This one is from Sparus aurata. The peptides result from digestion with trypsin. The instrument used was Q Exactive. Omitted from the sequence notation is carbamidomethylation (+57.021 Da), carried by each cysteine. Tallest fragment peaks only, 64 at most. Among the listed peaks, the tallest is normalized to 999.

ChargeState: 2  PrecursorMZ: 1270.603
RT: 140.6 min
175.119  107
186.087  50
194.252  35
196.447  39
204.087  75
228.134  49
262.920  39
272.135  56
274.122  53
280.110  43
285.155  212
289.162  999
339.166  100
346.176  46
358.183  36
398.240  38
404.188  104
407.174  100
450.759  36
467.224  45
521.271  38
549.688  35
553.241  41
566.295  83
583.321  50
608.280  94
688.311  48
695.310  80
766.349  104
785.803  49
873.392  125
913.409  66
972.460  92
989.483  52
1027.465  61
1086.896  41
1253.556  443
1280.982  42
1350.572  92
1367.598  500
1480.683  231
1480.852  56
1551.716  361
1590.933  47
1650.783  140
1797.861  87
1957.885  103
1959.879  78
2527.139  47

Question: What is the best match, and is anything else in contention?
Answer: VANLGQCFVAINPENFASGFN(deam)NR
Chance of being right: 98%

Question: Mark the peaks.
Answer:
y2 289.162
y12 1367.598
y11 1253.556
y14 1551.716
y13 1480.683
b3 285.155
y15 1650.783
b8-NH3 873.392
y1 175.119
y7 766.349
y3 404.188
y17 1957.885
internal CFV 407.174
y5 608.280
b9-NH3 972.460
y12-NH3 1350.572
y16 1797.861
b6-NH3 566.295
y6 695.310
y8 913.409
y9 1027.465
y2-NH3 272.135
b9 989.483
internal AN 186.087
b6 583.321
internal NL 228.134
b4 398.240

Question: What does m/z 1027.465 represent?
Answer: m/z 1027.465 is labelled y9, which refers to the last 9 residues (NFASGFNNR), charge 1+.

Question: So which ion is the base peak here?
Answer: m/z 289.162 is y2: the last 2 residues (NR), charge 1+.

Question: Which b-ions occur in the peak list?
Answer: b3, b4, b6 and b9.